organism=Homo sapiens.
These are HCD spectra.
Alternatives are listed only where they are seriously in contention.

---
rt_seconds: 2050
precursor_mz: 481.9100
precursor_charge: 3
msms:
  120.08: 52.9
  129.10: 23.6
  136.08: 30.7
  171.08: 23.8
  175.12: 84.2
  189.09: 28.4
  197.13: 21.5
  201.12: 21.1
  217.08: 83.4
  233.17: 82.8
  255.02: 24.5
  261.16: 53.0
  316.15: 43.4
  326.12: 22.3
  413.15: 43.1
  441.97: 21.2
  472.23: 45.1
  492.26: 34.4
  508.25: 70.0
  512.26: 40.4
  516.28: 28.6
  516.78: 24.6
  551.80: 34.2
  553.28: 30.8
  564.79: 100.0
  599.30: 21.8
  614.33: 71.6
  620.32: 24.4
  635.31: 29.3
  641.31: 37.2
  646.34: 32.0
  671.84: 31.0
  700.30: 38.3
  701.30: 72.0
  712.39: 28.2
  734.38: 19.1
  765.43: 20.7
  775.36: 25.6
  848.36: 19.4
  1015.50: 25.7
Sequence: TDVLSSSLEAEHR [0.99]
Mods: none
Chemical formula: C59H98N18O24
Monoisotopic mass: 1442.7001 Da
Explained intensity: 43%
Bond coverage: 7 of 12
Protein: Vasculin (GPBP1, Q86WP2)
Position in protein: 375-387
Protein's organism: Homo sapiens
Observed mass: 1442.708 Da
Stretches of unproven order: S5-L8, A10-H12
Peak annotations: y1 = 175.12; a2 = 189.09; internal-LS = 201.12; b2 = 217.08; b3 = 316.15; y9 2+ = 508.25; y4 = 512.26; y10 2+ = 564.79; y11 2+ = 614.33; b12 2+ = 635.31; y5 = 641.31; y12 2+ = 671.84; y9 = 1015.50